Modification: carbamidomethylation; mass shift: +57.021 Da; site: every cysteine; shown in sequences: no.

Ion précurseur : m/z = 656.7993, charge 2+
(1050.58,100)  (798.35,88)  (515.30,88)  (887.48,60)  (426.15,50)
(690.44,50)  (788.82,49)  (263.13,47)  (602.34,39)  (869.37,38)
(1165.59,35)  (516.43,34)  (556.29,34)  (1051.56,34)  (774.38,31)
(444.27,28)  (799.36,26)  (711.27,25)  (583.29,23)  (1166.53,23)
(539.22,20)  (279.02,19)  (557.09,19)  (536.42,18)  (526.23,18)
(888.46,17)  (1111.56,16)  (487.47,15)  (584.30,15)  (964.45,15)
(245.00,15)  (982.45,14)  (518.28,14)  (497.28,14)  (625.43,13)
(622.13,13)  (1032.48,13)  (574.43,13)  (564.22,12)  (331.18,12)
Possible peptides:
- SDKLASGDLYDE [99%]
Chemical formula: C55H85N13O24
Theoretical neutral mass: 1311.5830 Da
Precursor mass error: +0.8 ppm
Cleavages seen: 8 of 11
Protein match: Probable ADP-ribosylation factor-binding protein C25H2.16c (SPBC25H2.16c, P87157)
Residues: 246-257
Annotation: {"263.13": "y2 +DE", "426.15": "y3 +Y", "539.22": "y4 +L", "711.27": "y6 +GD", "798.35": "y7 +S", "869.37": "y8 +A", "982.45": "y9 +L", "331.18": "b3 +SDK", "444.27": "b4 +L", "515.30": "b5 +A", "602.34": "b6 +S", "774.38": "b8 +GD", "887.48": "b9 +L", "1050.58": "b10 +Y", "1165.59": "b11 +D", "583.29": "b11^2", "245.00": "y2-H2O", "964.45": "y9-H2O", "497.28": "b5-H2O", "1032.48": "b10-H2O", "516.43": "b5 iso1", "799.36": "y7 iso1", "888.46": "b9 iso1", "1051.56": "b10 iso1", "1166.53": "b11 iso1"}

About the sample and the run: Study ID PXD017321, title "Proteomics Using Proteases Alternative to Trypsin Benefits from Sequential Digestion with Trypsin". Sample organism: Schizosaccharomyces pombe OY26. Sample details: strain: oy26; material: whole cell lysate; extract: in-gel digest with GluC. Enzyme: Glu-C. The measurements used LTQ Orbitrap Elite as the mass spectrometer and CID for fragmentation. Expect fragment mass errors of up to 0.5 m/z.